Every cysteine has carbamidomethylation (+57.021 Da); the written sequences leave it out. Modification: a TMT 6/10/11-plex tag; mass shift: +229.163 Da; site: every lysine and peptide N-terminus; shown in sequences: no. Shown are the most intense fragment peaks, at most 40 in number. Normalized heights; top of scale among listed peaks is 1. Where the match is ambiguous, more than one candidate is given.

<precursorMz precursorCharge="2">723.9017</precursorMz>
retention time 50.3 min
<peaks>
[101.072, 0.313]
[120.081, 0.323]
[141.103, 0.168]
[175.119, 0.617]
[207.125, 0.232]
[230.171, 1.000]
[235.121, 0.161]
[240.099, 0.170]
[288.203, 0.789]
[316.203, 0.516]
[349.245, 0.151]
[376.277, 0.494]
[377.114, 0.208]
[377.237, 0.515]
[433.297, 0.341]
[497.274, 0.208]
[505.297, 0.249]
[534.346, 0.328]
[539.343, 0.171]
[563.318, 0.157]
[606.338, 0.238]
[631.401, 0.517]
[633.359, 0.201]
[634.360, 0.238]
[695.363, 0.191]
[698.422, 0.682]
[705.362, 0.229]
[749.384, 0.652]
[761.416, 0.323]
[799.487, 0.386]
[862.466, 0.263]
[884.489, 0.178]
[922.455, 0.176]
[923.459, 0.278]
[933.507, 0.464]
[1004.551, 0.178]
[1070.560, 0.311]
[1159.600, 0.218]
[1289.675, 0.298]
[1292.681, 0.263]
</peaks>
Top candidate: FWADLAPELR
Probability correct: 99%
Modified residues: only the fixed ones; Chemical formula: C66[13C]4H104N15[15N]O17; Calculated mass: 1445.7870 Da; Precursor mass error: +1.3 ppm; Bonds covered: 8 of 9
Fragment ions:
m/z 120.081: imm(F)
m/z 175.119: y1
m/z 230.171: tag ion
m/z 288.203: y2
m/z 349.245: a1
m/z 377.237: b1
m/z 497.274: y4-NH3
m/z 563.318: b2
m/z 634.360: b3
m/z 698.422: y6
m/z 749.384: b4
m/z 862.466: b5
m/z 884.489: y8
m/z 933.507: b6
m/z 1070.560: y9
m/z 1159.600: b8
Likely interfering peptide: FQQQLEQLNAMGFLNR, 3+, precursor 722.72. Ions: b2 505.297, y5 606.338, b3 633.359, b4 761.416, y8 922.455

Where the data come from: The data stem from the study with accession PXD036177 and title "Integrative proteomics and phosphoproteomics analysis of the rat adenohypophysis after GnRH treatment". The biological source of the sample is Rattus norvegicus. Recorded for this sample: material: adenohypophysis; multiplexed conditions: negative control and GnRH (gonadorelin) treated. The digesting enzyme was trypsin. Fragmentation: HCD; instrument: Q Exactive HF.